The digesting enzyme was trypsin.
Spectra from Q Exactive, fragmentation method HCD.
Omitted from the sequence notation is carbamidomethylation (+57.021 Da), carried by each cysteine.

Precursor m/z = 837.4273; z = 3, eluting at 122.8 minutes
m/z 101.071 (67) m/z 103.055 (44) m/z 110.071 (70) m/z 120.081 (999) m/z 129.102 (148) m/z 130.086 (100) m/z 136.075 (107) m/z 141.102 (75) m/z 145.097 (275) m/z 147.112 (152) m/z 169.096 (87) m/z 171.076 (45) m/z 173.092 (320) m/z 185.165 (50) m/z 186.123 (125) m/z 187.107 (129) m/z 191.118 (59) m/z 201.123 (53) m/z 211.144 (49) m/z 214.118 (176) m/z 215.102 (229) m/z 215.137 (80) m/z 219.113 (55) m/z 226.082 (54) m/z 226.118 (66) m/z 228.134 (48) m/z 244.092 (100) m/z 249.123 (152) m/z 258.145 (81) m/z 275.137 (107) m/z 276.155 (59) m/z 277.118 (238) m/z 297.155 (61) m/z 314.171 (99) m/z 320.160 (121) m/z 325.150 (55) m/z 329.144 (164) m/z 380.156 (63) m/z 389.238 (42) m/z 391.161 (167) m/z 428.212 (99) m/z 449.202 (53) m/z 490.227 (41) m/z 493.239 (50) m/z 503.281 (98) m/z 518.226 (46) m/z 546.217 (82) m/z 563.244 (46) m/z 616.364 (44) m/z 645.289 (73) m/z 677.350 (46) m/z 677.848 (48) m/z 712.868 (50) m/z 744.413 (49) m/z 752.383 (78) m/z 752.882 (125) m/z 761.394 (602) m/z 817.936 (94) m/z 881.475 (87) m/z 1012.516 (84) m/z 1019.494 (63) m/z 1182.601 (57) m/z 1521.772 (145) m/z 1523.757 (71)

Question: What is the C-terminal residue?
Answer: K, that is, lysine.

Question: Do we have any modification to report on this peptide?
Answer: Nope.

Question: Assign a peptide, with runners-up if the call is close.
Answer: TAFENVDVIPAGNGIMHQINLEK
Chance of being right: 99%

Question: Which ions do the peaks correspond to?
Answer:
120.081  Imm-F
761.394  y14++
173.092  b2
145.097  a2
277.118  int FE
215.102  int VD
214.118  int NV
391.161  int FEN
329.144  int NVD
147.112  y1
249.123  int FE-CO
129.102  y1-H2O
1521.772  y14
187.107  int VD-CO
186.123  int NV-CO
752.882  y14-NH3++
320.160  b3
244.092  int EN
130.086  y1-NH3
314.171  int VDV
428.212  int NVDV
503.281  y4
817.936  y15++
169.096  int PA
881.475  y7
1012.516  y8
546.217  b5-NH3
258.145  y2-H2O
752.383  y14-H2O++
141.102  int PA-CO
645.289  b6-NH3
110.071  Imm-H
101.071  Imm-Q
226.118  int PAG
191.118  int AF-CO
276.155  y2
219.113  int AF
226.082  int EN-H2O
449.202  b4
712.868  y13++
211.144  int IP
228.134  int IN
677.848  y12++ isotope
563.244  b5
677.350  y12++
616.364  y5
389.238  y3
490.227  int FENV

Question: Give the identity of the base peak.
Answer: The peak at m/z 120.081 comes from Imm-F, that is, the immonium ion of phenylalanine.

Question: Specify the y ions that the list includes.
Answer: y1, y2, y3, y4, y5, y7, y8, y12, y13, y14 and y15.

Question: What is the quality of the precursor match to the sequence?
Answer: Error in ppm: -1.4 (calculated m/z 837.4284).

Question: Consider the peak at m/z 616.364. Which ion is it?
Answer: m/z 616.364 is labelled y5, which refers to the last 5 residues (INLEK), charge 1+.